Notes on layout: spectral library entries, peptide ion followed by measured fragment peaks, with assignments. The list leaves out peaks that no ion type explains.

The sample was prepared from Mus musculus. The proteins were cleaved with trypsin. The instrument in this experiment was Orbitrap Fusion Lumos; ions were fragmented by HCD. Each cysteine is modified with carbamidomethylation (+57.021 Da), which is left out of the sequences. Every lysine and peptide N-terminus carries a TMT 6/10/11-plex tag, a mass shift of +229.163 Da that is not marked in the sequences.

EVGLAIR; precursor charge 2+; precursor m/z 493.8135
143.118	2	internal-GL-CO
157.108	2	y1-H2O
157.134	7	internal-LA-CO
158.092	12	y1-NH3
171.113	1	internal-GL
175.119	64	y1
185.128	5	internal-LA
230.170	22	whole tag
242.150	6	internal-GLA
270.181	4	internal-VGL
271.177	16	y2-NH3
288.203	4	y2
331.218	13	a1
341.219	5	internal-VGLA
342.214	9	y3-NH3
355.234	2	internal-GLAI
359.213	29	b1
359.240	4	y3
430.286	5	a2
455.299	2	y4-NH3
458.281	15	b2
472.324	4	y4
484.809	3	p-H2O^2+
487.308	1	a3
512.318	3	y5-NH3
515.303	63	b3
529.346	15	y5
600.392	27	a4
611.388	3	y6-NH3
628.386	89	b4
628.415	28	y6
671.429	12	a5
699.424	100	b5
784.511	3	a6
812.508	9	b6
Estimated probability: 0.98

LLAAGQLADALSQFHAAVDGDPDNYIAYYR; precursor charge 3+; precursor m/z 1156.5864
136.076	4	imm. Y
175.119	8	y1
186.087	3	internal-GQ
209.103	7	internal-HA
230.170	17	whole tag
257.140	4	internal-FH-CO
285.135	4	internal-FH
300.155	8	internal-LAD
315.259	8	a1
327.130	4	internal-PDN
343.254	18	b1
356.172	4	internal-FHA
456.338	18	b2
490.194	5	internal-PDNY
527.376	24	b3
572.282	6	y4
598.413	24	b4
655.434	11	b5
755.497	6	a6
783.493	48	b6
848.429	4	y6
883.493	3	b15^2+
883.995	7	b15^2+ M+1
896.576	18	b7
919.011	4	b16^2+
919.515	6	b16^2+ M+1
962.473	32	y7
967.613	11	b8
1082.640	29	b9
1153.677	22	b10
1174.552	100	y9
1266.761	11	b11
1335.784	3	b12-H2O
1346.601	18	y11
1347.603	20	y11 M+1
1353.795	6	b12
1461.628	9	y12
1462.630	12	y12 M+1
1463.844	3	b13-H2O
1464.845	4	b13-H2O M+1
1481.855	4	b13
1482.853	5	b13 M+1
1560.696	6	y13
1561.698	8	y13 M+1
1628.919	5	b14
1629.924	7	b14 M+1
1631.732	9	y14
1632.736	16	y14 M+1
1702.770	9	y15
1703.771	14	y15 M+1
Estimated probability: 0.99

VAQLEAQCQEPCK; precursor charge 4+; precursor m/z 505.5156
133.043	9	imm. C(cam)
200.103	8	internal-AQ
230.170	21	whole tag
243.134	4	internal-LE
258.109	4	internal-QE
289.097	14	internal-QC
301.244	7	a1
317.183	18	y3^2+
329.239	21	b1
360.134	4	internal-AQC
372.281	4	a2
376.276	39	y1
400.129	4	internal-CQE-H2O
400.276	40	b2
418.139	6	internal-CQE
500.340	11	a3
511.307	4	b3-NH3
528.335	94	b3
536.306	43	y2
613.423	6	a4
624.392	6	b4-NH3
633.359	100	y3
641.418	34	b4
742.466	3	a5
744.391	10	y4-H2O
753.434	5	b5-NH3
762.402	9	y4
770.461	29	b5
841.497	14	b6
873.435	3	y5-NH3
969.555	9	b7
1050.490	4	y6
Estimated probability: 0.99

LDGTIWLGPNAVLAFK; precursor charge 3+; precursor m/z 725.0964
120.081	31	imm. F
155.081	7	internal-GP
159.091	22	imm. W
212.103	18	internal-PN
230.170	56	whole tag
269.124	9	internal-GPN
283.140	15	internal-PNA
340.162	17	internal-GPNA
343.254	12	b1
376.276	100	y1
382.208	5	internal-LGPN
458.281	11	b2
515.303	6	b3
523.344	62	y2
588.355	7	a4
594.381	59	y3
616.350	41	b4
701.440	17	a5
707.465	65	y4
711.419	6	b5-H2O
729.434	78	b5
806.533	16	y5
877.571	7	y6
887.519	18	a6
915.513	80	b6
1028.597	44	b7
1085.618	33	b8
1145.693	6	y9
Estimated probability: 0.99

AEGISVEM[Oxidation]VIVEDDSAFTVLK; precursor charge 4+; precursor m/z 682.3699
120.081	32	imm. F
173.128	10	internal-IS-CO
185.165	8	internal-VI-CO
201.123	8	internal-IS
213.159	4	internal-VI
229.118	8	internal-VE
230.170	22	whole tag
277.085	16	internal-EM[Oxidation]
376.154	6	internal-VEM[Oxidation]
376.276	78	y1
487.271	8	b3
489.360	100	y2
572.360	5	a4
588.428	23	y3
600.356	26	b4
669.377	16	b5-H2O
687.388	42	b5
689.476	24	y4
758.461	6	a6
768.446	9	b6-H2O
786.456	33	b6
818.530	6	y5-H2O
836.547	8	y5
915.498	34	b7
1062.534	29	b8
1161.599	13	b9
1274.689	8	b10
Estimated probability: 0.99